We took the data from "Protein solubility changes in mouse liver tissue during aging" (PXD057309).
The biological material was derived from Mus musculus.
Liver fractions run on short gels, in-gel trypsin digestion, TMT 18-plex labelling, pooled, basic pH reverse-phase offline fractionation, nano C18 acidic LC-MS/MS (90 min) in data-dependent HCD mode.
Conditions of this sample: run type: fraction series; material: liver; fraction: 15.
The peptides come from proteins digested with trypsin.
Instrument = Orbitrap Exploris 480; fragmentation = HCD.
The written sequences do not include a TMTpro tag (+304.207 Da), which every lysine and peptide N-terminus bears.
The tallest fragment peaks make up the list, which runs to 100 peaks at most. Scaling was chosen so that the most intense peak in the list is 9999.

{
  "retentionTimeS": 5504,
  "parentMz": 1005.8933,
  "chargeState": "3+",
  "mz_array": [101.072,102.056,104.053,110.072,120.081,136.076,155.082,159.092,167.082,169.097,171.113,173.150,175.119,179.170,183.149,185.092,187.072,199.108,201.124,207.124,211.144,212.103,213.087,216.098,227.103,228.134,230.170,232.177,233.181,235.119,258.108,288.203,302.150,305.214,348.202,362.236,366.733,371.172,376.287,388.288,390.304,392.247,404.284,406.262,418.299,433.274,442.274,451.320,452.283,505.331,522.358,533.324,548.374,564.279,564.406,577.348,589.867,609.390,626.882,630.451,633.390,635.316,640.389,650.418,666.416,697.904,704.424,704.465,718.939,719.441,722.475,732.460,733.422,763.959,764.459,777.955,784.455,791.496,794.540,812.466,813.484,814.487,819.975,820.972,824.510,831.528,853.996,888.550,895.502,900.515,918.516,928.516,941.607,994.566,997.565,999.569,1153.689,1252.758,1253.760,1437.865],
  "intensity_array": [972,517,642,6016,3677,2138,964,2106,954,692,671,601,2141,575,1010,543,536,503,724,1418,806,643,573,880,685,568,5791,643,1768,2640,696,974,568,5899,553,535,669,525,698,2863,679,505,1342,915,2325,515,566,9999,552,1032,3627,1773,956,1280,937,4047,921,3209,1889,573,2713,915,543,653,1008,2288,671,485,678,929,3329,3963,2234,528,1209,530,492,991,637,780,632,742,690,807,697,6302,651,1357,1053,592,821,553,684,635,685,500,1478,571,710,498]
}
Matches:
#1 TVQVVPHITDAIQEWVMNQAK, probability 99%
Precursor error: +2.4 ppm; Share of listed intensity explained: 43%; Backbone bonds with an ion: 18 of 20; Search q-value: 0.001; Protein: CTP synthase 2 (Ctps2, P70303); Measured neutral mass: 3014.658 Da
Peaks accounted for:
ion	m/z
imm Q	101.072
imm E	102.056
imm M	104.053
imm H	110.072
imm W	159.092
intact tag	305.214
int PHI	348.202
b1	406.262
y1	451.320
b2	505.331
y2	522.358
b7^2	533.324
int PHITD	564.279
b8^2	589.867
b3	633.390
int PHITDA	635.316
b9^2	640.389
y3	650.418
b10^2	697.904
a4	704.465
b4	732.460
b11^2	733.422
y4	764.459
b5	831.528
b13^2	853.996
y5	895.502
b14^2	918.516
y6	994.566